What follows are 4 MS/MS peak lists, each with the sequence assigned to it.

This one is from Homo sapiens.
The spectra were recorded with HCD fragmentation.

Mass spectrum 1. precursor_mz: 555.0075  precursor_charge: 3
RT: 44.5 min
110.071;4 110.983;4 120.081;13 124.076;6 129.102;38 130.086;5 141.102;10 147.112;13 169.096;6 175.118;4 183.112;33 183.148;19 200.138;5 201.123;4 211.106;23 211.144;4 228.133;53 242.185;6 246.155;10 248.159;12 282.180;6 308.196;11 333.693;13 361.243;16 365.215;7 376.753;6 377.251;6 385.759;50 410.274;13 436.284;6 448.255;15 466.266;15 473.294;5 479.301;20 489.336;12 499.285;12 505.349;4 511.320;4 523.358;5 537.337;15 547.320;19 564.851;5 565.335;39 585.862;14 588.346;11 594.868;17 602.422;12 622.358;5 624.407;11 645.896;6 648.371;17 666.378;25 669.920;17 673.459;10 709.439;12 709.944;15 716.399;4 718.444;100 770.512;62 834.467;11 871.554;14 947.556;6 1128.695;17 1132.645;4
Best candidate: INPPIGTVTPALKLTK
Match confidence: 0.99
PTMs: none
Precursor error: -4.4 ppm
Cleavages seen: 11 of 15
Protein's organism: Homo sapiens
Fragment ions: y1+ at 147.112 | y2+ at 248.159 | y3+ at 361.243 | y4+ at 489.336 | y5+ at 602.422 | y6+ at 673.459 | y7+ at 770.512 | y7++ at 385.759 | y8+ at 871.554 | y8++ at 436.284 | y11+ at 1128.695 | y11++ at 564.851 | y13++ at 669.920 | y14++ at 718.444 | y14+++ at 479.301 | b2+ at 228.133 | y1-H2O+ at 129.102 | y1-NH3+ at 130.086 | y7-H2O++ at 376.753 | y14-H2O++ at 709.439 | b2-NH3+ at 211.106 | a2+ at 200.138 | internal PA-CO at 141.102 | internal PA at 169.096 | internal TV-H2O at 183.112 | internal PI-CO at 183.148 | internal TV at 201.123 | internal PI at 211.144 | internal LK at 242.185 | internal PAL at 282.180 | internal PPI at 308.196 | internal PPIG at 365.215 | internal PALK at 410.274 | internal PPIGT at 466.266 | internal PALKL at 523.358 | internal PPIGTV at 565.335 | internal PALKLT at 624.407 | y14-H2O++ iso1 at 709.944

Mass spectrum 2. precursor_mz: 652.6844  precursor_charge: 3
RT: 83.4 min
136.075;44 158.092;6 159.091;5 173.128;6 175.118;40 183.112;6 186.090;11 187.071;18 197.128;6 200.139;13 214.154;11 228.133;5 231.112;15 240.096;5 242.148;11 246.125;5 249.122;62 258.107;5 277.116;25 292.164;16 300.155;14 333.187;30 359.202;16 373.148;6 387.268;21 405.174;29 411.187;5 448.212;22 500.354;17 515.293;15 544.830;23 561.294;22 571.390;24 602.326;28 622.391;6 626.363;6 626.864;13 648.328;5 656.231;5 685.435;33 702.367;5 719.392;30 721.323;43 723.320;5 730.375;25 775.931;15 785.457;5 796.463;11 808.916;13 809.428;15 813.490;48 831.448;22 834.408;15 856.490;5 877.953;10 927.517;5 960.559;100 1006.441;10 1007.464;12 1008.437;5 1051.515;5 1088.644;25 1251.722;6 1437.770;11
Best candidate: FEQLGEYKFQNALLVR as its M+1 isotope
Match confidence: 0.90
PTMs: none
Cleavages seen: 12 of 15
Protein's organism: Homo sapiens
Fragment ions: y1+ at 175.118 | y3+ at 387.268 | y4+ at 500.354 | y5+ at 571.390 | y6+ at 685.435 | y7+ at 813.490 | y8+ at 960.559 | y9+ at 1088.644 | y9++ at 544.830 | y10+ at 1251.722 | y10++ at 626.363 | y12+ at 1437.770 | y12++ at 719.392 | y13++ at 775.931 | b2+ at 277.116 | b3+ at 405.174 | y1-NH3+ at 158.092 | y7-NH3+ at 796.463 | y14-NH3++ at 831.448 | a2+ at 249.122 | internal GE at 187.071 | internal QL-CO at 214.154 | internal EQ-H2O at 240.096 | internal QL at 242.148 | internal EQ at 258.107 | internal YK at 292.164 | internal LGE at 300.155 | immonium Y at 136.075 | y10++ iso1 at 626.864

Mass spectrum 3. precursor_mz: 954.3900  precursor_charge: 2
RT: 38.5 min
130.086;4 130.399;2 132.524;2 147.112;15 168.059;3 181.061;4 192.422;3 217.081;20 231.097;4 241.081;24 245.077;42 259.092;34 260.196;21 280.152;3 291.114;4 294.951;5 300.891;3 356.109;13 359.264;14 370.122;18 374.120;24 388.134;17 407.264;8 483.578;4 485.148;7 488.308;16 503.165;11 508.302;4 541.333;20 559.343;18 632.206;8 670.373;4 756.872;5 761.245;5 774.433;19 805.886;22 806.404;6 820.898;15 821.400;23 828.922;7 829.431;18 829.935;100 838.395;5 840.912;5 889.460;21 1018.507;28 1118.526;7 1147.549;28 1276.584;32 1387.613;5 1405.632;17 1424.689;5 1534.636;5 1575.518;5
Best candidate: DEEEEEEEDSQAEVLK
Match confidence: 0.90
PTMs: none
Precursor error: -7.8 ppm
Cleavages seen: 13 of 15
Protein's organism: Homo sapiens
Fragment ions: y1+ at 147.112 | y2+ at 260.196 | y3+ at 359.264 | y4+ at 488.308 | y5+ at 559.343 | y7+ at 774.433 | y8+ at 889.460 | y9+ at 1018.507 | y10+ at 1147.549 | y11+ at 1276.584 | y12+ at 1405.632 | b2+ at 245.077 | b3+ at 374.120 | b4+ at 503.165 | b5+ at 632.206 | b6+ at 761.245 | y1-NH3+ at 130.086 | y5-H2O+ at 541.333 | y6-NH3+ at 670.373 | y12-H2O+ at 1387.613 | b3-H2O+ at 356.109 | b4-H2O+ at 485.148 | a2+ at 217.081 | internal EE-CO at 231.097 | internal EE-H2O at 241.081 | internal EE at 259.092 | internal EEE-H2O at 370.122 | internal EEE at 388.134

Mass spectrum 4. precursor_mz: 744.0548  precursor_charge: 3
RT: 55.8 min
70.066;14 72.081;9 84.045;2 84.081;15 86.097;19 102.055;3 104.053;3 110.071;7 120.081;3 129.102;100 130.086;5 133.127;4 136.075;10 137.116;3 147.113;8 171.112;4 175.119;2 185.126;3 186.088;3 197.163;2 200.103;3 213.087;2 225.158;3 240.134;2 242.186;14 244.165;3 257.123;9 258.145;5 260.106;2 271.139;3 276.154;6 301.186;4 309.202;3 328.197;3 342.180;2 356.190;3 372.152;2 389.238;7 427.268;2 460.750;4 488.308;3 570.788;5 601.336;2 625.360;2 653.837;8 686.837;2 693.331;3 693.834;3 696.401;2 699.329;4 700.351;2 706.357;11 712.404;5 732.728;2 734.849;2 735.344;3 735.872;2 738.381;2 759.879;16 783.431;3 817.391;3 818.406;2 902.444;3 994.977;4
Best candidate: LKGGAAVDPDSGLEHSAHVLEK
Match confidence: 0.99
PTMs: none
Precursor error: +1.6 ppm
Cleavages seen: 14 of 21
Protein's organism: Homo sapiens
Fragment ions: y1+ at 147.113 | y2+ at 276.154 | y3+ at 389.238 | y4+ at 488.308 | y5+ at 625.360 | y6+ at 696.401 | y7+ at 783.431 | y8++ at 460.750 | y12++ at 653.837 | y14++ at 759.879 | y15++ at 817.391 | y17++ at 902.444 | y20++ at 994.977 | y21+++ at 706.357 | b2+ at 242.186 | b5+ at 427.268 | b8+ at 712.404 | y1-H2O+ at 129.102 | y1-NH3+ at 130.086 | y2-H2O+ at 258.145 | b2-NH3+ at 225.158 | precursor-NH3+++ at 738.381 | internal GGA at 186.088 | internal GAA at 200.103 | internal GGAA at 257.123 | immonium P at 70.066 | immonium V at 72.081 | immonium E-H2O at 84.045 | immonium K-NH3 at 84.081 | immonium L/I at 86.097 | immonium E at 102.055 | immonium H at 110.071